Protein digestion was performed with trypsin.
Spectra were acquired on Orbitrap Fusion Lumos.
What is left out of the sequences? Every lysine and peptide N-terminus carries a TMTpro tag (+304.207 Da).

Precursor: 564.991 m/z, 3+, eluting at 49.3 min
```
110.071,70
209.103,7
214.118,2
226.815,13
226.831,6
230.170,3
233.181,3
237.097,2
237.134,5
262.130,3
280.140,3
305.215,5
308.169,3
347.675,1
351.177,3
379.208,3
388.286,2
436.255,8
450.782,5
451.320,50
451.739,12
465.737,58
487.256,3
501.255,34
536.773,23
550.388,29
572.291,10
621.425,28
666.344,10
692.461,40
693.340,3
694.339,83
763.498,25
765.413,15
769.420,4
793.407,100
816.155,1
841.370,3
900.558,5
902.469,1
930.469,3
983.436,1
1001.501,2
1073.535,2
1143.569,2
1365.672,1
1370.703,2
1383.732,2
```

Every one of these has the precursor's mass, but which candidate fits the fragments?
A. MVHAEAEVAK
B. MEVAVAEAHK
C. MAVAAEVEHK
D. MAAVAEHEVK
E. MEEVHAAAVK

The answer is MEEVHAAAVK, option E. Matched b and y ion counts: 4 for A, 2 for B, 2 for C, 5 for D and 17 for E.

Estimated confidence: almost certain, 99%
Assignments:
b4: 793.41
b3: 694.34
Imm-H: 110.07
b5++: 465.74
y1: 451.32
y4: 692.46
b6++: 501.26
y2: 550.39
y3: 621.43
y5: 763.50
b7++: 536.77
a4: 765.41
b8++: 572.29
a3: 666.34
b1: 436.26
int. HA: 209.10
tag ion: 305.22
y6++: 450.78
int. VH: 237.13
y6: 900.56
b5: 930.47
int. HAAA: 351.18
int. VHA: 308.17
int. HAA: 280.14
int. VHAA: 379.21
b8: 1143.57
int. AAA: 214.12
b6: 1001.50
a5: 902.47